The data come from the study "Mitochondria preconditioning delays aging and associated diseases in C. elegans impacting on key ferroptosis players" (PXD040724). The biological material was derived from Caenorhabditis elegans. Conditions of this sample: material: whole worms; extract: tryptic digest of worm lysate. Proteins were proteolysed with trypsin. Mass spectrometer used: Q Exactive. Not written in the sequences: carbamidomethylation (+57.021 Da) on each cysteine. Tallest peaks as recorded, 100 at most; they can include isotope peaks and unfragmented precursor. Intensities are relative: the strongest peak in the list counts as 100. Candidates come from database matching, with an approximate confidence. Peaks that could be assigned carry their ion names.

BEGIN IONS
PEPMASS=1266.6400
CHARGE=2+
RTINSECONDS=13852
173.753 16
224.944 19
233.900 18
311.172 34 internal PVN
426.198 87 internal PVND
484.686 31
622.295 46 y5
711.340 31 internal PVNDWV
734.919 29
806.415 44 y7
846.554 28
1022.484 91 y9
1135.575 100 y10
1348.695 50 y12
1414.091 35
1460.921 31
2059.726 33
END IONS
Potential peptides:
1) QMITPVNDWVNVIDTALSSCIR: weak
Precursor neutral mass: 2531.265 Da